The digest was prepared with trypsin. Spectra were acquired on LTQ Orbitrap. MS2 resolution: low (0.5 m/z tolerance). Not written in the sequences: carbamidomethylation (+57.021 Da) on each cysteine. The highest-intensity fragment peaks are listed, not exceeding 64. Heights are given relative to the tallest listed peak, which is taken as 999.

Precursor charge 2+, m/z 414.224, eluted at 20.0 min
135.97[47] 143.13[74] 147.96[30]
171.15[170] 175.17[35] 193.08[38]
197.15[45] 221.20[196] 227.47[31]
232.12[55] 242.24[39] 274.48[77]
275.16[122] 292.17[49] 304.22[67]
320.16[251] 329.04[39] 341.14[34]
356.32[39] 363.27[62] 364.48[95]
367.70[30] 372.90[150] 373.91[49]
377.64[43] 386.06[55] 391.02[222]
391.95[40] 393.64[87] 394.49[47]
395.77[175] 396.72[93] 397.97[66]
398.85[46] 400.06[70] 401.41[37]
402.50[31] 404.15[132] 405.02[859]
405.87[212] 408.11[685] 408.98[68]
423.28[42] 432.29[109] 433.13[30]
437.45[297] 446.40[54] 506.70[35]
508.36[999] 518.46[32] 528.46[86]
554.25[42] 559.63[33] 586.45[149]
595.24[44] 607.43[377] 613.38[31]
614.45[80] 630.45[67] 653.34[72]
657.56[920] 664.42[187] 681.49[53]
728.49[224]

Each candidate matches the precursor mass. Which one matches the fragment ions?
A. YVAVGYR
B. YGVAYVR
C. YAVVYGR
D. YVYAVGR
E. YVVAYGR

YGVAYVR, labeled B. Matched b and y ions by option: 4 for A, 12 for B, 5 for C, 5 for D and 5 for E.

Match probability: 99%
Matched peaks: 175.17 is y(1), 193.08 is a(2), 221.20 is b(2), 292.17 is a(3), 320.16 is b(3), 391.02 is b(4), 391.95 is b(4)+i, 405.02 is precursor-H2O^2, 437.45 is y(3), 508.36 is y(4), 554.25 is b(5), 607.43 is y(5), 653.34 is b(6), 664.42 is y(6)